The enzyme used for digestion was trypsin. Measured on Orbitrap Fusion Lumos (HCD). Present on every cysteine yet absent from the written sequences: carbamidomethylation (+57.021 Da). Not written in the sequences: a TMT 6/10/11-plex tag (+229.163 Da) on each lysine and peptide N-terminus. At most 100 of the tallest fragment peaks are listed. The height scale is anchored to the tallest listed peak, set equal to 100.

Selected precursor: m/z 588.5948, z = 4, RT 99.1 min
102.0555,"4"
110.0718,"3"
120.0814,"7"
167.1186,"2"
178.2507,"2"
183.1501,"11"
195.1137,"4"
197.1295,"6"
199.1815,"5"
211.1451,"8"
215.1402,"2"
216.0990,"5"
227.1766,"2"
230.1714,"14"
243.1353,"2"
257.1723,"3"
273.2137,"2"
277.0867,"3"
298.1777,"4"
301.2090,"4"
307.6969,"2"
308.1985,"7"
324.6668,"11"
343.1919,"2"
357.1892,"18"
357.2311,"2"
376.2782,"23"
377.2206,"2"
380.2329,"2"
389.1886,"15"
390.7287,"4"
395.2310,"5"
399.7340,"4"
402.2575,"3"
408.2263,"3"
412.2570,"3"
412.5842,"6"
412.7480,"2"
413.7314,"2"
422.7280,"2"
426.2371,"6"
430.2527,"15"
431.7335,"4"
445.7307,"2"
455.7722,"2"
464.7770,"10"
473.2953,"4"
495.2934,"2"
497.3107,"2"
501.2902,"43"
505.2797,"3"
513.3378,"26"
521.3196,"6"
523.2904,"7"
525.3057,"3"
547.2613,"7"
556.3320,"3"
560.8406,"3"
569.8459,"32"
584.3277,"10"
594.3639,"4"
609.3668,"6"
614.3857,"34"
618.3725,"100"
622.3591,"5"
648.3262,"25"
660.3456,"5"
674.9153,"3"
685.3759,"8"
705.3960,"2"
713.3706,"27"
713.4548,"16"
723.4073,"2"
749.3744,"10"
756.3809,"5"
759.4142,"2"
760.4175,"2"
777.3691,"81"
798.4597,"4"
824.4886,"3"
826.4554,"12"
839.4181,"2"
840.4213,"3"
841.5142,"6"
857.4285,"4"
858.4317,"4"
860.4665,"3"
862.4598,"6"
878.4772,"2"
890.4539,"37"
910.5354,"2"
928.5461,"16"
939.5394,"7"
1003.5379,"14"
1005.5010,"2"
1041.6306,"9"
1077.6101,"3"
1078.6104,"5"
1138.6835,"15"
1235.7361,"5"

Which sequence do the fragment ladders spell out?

The precursor at m/z 588.5948 with charge 4+ has a neutral mass of 2350.350 Da.

From a start of water plus a proton (19.018), the y ions read from the C-terminal end:
y1 376.2782: +357.2604 = K(+229.16)
y2 513.3378: +137.0596 = H
y3 614.3857: +101.0479 = T
y4 713.4548: +99.0691 = V
y5 841.5142: +128.0594 = Q
y6 928.5461: +87.0319 = S
y7 1041.6306: +113.0845 = L/I
y8 1138.6835: +97.0529 = P
y9 1235.7361: +97.0526 = P
Delta mass, final y ion to intact peptide (MH+): 1115.62 = an unassigned stretch

The b ions, taken from the N-terminus, build up from a proton (1.007):
b1 301.2090: +300.2017 = A with the terminal +229.16
b2 430.2527: +129.0437 = E
b3 501.2902: +71.0375 = A
b4 648.3262: +147.0360 = M(+15.99)
b5 777.3691: +129.0429 = E
b6 890.4539: +113.0848 = L/I
b7 1003.5379: +113.0840 = L/I

Across the two ladders, b 1003.5379 to the complement of y 1235.7361: 113.09 = L/I

Matched peptide: AEAM[Oxidation]EIIIPPLSQVTHK. Calculated mass: 2350.334 Da. Note that the steps do not separate L from I.

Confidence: high
Fragment ions: imm(E) at 102.0555, imm(H) at 110.0718, internal PP-CO at 167.1186, internal IP-CO at 183.1501, internal PP at 195.1137, internal II-CO at 199.1815, internal IP at 211.1451, internal EI-CO at 215.1402, internal SQ at 216.0990, internal II at 227.1766, whole tag at 230.1714, internal EI at 243.1353, y2^2+ at 257.1723, a1 at 273.2137, internal M[Oxidation]E at 277.0867, internal PLS at 298.1777, b1 at 301.2090, y3^2+ at 307.6969, internal IPP at 308.1985, y4^2+ at 357.2311, y1 at 376.2782, y8^3+ at 380.2329, internal PPLS at 395.2310, a2 at 402.2575, y5-H2O^2+ at 412.2570, y9^3+ at 412.5842, y5-NH3^2+ at 412.7480, internal PLSQ at 426.2371, b2 at 430.2527, y6-H2O^2+ at 455.7722, y6^2+ at 464.7770, a3 at 473.2953, b3 at 501.2902, y2 at 513.3378, y7^2+ at 521.3196, internal PPLSQ at 523.2904, internal PLSQV at 525.3057, y8-H2O^2+ at 560.8406, y8^2+ at 569.8459, b4-CH4SO at 584.3277, y9-H2O^2+ at 609.3668, y3 at 614.3857, y9^2+ at 618.3725, internal PPLSQV at 622.3591, b4 at 648.3262, y10^2+ at 674.9153, b5-CH4SO at 713.3706, y4 at 713.4548, a5 at 749.3744, b5 at 777.3691, y5-NH3 at 824.4886, b6-CH4SO at 826.4554, y5 at 841.5142, a6 at 862.4598, b6 at 890.4539, y6-H2O at 910.5354, y6 at 928.5461, b7-CH4SO at 939.5394, b7 at 1003.5379, y7 at 1041.6306, y8 at 1138.6835, y9 at 1235.7361